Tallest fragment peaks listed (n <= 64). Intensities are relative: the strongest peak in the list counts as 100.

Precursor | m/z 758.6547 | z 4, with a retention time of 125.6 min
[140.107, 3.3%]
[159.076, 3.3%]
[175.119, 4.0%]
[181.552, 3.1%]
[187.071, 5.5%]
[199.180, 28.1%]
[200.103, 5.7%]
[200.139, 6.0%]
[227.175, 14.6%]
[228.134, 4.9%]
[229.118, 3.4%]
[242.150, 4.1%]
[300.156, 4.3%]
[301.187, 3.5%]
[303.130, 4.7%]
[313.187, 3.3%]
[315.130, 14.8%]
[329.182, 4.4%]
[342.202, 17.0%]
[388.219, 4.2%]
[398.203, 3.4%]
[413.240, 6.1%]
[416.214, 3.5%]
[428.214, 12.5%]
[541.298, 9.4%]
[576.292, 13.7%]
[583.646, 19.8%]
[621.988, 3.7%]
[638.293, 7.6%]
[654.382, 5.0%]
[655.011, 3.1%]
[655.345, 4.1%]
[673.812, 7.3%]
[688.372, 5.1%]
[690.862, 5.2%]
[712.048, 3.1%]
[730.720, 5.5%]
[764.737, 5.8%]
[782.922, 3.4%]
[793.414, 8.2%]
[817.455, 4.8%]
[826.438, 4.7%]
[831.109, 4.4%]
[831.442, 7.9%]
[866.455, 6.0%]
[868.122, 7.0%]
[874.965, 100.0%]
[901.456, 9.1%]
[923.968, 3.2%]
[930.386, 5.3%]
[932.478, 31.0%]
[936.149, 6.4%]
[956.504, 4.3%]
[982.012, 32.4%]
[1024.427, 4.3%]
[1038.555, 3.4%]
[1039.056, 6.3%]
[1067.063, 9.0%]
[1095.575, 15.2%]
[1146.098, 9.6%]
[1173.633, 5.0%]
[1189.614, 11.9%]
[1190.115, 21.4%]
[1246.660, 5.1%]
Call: LLDAQLSTGGIVDPSK(prop)SHRVPLDVAC(cam)AR [0.90]
Theoretical neutral mass: 3030.5921 Da | Cleavages seen: 17 of 27 | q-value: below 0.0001 | From protein: Plectin (PLEC, Q15149) | Species: Homo sapiens
Assignments:
[140.107, 3.3%] [?]
[159.076, 3.3%] [int TG]
[175.119, 4.0%] [y1]
[181.552, 3.1%] [?]
[187.071, 5.5%] [int DA]
[199.180, 28.1%] [a2]
[200.103, 5.7%] [int AQ]
[200.139, 6.0%] [?]
[227.175, 14.6%] [b2]
[228.134, 4.9%] [int GGI]
[229.118, 3.4%] [int LD]
[242.150, 4.1%] [int QL]
[300.156, 4.3%] [int LDA]
[301.187, 3.5%] [?]
[303.130, 4.7%] [int STGG]
[313.187, 3.3%] [int AQL]
[315.130, 14.8%] [int DAQ]
[329.182, 4.4%] [int QLS]
[342.202, 17.0%] [b3]
[388.219, 4.2%] [?]
[398.203, 3.4%] [?]
[413.240, 6.1%] [b4]
[416.214, 3.5%] [?]
[428.214, 12.5%] [int LDAQ]
[541.298, 9.4%] [b5]
[576.292, 13.7%] [y5]
[583.646, 19.8%] [y15 3+]
[621.988, 3.7%] [y16 3+]
[638.293, 7.6%] [?]
[654.382, 5.0%] [b6]
[655.011, 3.1%] [y17 3+]
[655.345, 4.1%] [y17 3+ isotope]
[673.812, 7.3%] [?]
[688.372, 5.1%] [?]
[690.862, 5.2%] [y12 2+]
[712.048, 3.1%] [?]
[730.720, 5.5%] [y20 3+]
[764.737, 5.8%] [?]
[782.922, 3.4%] [y13 2+]
[793.414, 8.2%] [y22 3+]
[817.455, 4.8%] [?]
[826.438, 4.7%] [?]
[831.109, 4.4%] [y23 3+]
[831.442, 7.9%] [y23 3+ isotope]
[866.455, 6.0%] [y15-NH3 2+]
[868.122, 7.0%] [?]
[874.965, 100.0%] [y15 2+]
[901.456, 9.1%] [y8]
[923.968, 3.2%] [y16-NH3 2+]
[930.386, 5.3%] [?]
[932.478, 31.0%] [y16 2+]
[936.149, 6.4%] [?]
[956.504, 4.3%] [b10]
[982.012, 32.4%] [y17 2+]
[1024.427, 4.3%] [?]
[1038.555, 3.4%] [y18 2+]
[1039.056, 6.3%] [y18 2+ isotope]
[1067.063, 9.0%] [y19 2+]
[1095.575, 15.2%] [y20 2+]
[1146.098, 9.6%] [y21 2+]
[1173.633, 5.0%] [?]
[1189.614, 11.9%] [y22 2+]
[1190.115, 21.4%] [y22 2+ isotope]
[1246.660, 5.1%] [?]

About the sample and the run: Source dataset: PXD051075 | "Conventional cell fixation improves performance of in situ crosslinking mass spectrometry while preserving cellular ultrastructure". Species listed for the study: Escherichia coli and Homo sapiens. The sample: strain: A549; material: cells; treatment: 4% formaldehyde fixation; dose: 1 mM labeling reagent; time: 30 min labeling; medium: Ham's F-12K with 10% FBS. The digestion used trypsin. These are HCD spectra acquired on Orbitrap Eclipse.